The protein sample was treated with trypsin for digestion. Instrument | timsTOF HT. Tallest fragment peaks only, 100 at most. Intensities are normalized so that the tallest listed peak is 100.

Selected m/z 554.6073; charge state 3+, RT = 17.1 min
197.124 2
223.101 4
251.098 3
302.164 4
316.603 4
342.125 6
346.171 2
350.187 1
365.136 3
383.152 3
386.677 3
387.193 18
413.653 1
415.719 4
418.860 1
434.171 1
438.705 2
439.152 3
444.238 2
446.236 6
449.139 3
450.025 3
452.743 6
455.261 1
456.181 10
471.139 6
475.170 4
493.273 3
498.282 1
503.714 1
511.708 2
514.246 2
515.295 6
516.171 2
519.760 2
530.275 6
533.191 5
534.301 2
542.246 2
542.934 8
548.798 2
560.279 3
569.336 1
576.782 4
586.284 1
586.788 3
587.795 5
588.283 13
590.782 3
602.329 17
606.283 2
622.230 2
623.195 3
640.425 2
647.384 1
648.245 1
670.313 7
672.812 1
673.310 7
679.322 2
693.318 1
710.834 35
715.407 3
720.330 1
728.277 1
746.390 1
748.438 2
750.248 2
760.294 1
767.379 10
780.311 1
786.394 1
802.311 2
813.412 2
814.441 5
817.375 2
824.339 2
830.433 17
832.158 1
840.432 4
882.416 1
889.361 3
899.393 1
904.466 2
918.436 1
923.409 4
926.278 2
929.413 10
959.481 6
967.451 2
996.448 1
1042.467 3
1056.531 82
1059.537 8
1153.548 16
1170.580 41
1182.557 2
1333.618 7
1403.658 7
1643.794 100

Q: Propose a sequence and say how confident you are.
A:
  QISYNPEDLSKPDR | near certain

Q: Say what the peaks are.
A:
ion	m/z
y3	387.19
y7++	415.72
y4	515.30
y9-H2O++	519.76
internal PEDLS	542.25
y10-H2O++	576.78
b5-H2O	588.28
y5	602.33
b5	606.28
y12++	710.83
y6	715.41
y13++	767.38
y7-NH3	813.41
y7	830.43
b8-H2O	929.41
y8	959.48
b9-H2O	1042.47
y9	1056.53
y10-NH3	1153.55
y10	1170.58
y11	1333.62
y12-NH3	1403.66